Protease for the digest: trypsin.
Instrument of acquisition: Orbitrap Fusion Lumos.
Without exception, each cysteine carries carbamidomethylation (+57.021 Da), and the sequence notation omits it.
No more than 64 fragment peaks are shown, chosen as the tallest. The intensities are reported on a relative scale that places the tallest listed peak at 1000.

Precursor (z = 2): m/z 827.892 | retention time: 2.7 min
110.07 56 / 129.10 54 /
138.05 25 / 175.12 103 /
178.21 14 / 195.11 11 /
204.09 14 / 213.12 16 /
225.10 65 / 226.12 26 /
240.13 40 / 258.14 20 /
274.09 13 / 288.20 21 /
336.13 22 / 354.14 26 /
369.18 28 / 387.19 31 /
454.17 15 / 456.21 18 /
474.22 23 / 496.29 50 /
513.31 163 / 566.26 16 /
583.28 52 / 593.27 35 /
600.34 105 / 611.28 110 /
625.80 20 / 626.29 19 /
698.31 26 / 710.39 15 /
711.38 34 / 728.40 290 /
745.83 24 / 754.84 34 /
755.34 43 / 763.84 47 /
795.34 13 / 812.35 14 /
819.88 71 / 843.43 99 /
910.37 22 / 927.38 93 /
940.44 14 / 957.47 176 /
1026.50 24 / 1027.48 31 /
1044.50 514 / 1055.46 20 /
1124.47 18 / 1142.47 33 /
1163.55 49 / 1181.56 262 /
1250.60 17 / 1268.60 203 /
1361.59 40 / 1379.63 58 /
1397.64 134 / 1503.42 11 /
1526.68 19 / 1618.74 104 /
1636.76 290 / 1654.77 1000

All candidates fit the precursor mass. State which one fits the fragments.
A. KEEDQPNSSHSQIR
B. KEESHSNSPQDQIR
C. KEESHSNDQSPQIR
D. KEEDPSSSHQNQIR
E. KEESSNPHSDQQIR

C = KEESHSNDQSPQIR. Matched b and y ions: 8 for A, 16 for B, 21 for C, 8 for D and 10 for E.

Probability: 0.99
Peak assignments: H immonium (110.07), y1 (175.12), int(SH) (225.10), int(PQ) (226.12), b2-H2O (240.13), b2 (258.14), y2 (288.20), int(ESH-H2O) (336.13), int(ESH) (354.14), b3-H2O (369.18), b3 (387.19), int(HSND) (454.17), b4-H2O (456.21), b4 (474.22), y4-NH3 (496.29), y4 (513.31), a5 (583.28), b5-H2O (593.27), y5 (600.34), b5 (611.28), y11-H2O(2+) (625.80), y11-NH3(2+) (626.29), b6 (698.31), y6-H2O (710.39), y6-NH3 (711.38), y6 (728.40), y13-H2O(2+) (754.84), y13-NH3(2+) (755.34), y13(2+) (763.84), b7-NH3 (795.34), b7 (812.35), y7 (843.43), b8-NH3 (910.37), b8 (927.38), y8-NH3 (940.44), y8 (957.47), y9-H2O (1026.50), y9-NH3 (1027.48), y9 (1044.50), b10-H2O (1124.47), b10 (1142.47), y10-H2O (1163.55), y10 (1181.56), y11-H2O (1250.60), y11 (1268.60), y12-H2O (1379.63), y12 (1397.64), y13 (1526.68), precursor (1654.77)